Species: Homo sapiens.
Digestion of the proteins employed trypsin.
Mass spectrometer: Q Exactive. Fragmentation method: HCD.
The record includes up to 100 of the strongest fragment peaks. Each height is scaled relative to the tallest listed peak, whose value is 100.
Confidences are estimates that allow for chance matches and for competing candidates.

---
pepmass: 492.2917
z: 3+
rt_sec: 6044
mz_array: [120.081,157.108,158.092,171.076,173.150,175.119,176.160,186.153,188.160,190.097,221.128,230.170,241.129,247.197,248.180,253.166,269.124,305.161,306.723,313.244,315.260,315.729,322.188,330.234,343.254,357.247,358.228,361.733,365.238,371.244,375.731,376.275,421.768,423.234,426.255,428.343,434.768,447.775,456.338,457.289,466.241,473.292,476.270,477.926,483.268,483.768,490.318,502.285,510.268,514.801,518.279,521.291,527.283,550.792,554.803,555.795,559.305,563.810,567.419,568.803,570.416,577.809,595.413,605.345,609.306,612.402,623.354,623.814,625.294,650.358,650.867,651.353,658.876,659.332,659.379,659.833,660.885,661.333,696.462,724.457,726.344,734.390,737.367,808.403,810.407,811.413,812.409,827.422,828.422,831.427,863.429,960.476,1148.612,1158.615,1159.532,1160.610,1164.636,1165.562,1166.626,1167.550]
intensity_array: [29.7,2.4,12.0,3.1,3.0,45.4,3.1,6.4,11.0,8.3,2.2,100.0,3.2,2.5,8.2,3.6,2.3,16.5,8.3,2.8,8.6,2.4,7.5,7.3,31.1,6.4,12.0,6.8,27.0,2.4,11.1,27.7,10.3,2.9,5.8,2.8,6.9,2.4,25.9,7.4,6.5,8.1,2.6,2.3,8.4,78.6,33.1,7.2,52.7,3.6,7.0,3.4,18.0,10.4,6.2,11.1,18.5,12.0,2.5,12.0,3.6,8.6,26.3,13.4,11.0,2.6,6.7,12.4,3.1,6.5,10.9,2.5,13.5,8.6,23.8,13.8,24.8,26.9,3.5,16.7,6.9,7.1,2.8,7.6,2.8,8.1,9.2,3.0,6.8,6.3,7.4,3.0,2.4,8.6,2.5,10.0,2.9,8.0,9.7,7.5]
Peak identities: y1 +K(tmt) (376.275), y2 +N (490.318), y3 +D (605.345), y4 +E (734.390), y5 +E (863.429), y6^2+ +R (510.268), b1 +(tmt)-L (343.254), b2 +L (456.338), b3^2+ +R (306.723), b4^2+ +E (371.244), y2-NH3 (473.292), b3-NH3 (595.413), b4-NH3 (724.457), a1 (315.260), a2 (428.343), whole tag (230.170)
Assignment: (tmt)-LLREEDNK(tmt)
Confidence in the match: very strong
Elemental formula: C58[13C]8H113N15[15N]2O20 | Monoisotopic mass: 1473.8557 Da | Mass error: -1.6 ppm | Bonds covered: 7 of 7 | Source protein: Stromal membrane-associated protein 1 (SMAP1, Q8IYB5) | Protein positions: 24-31 | Species: Homo sapiens | Order not shown by the fragments: none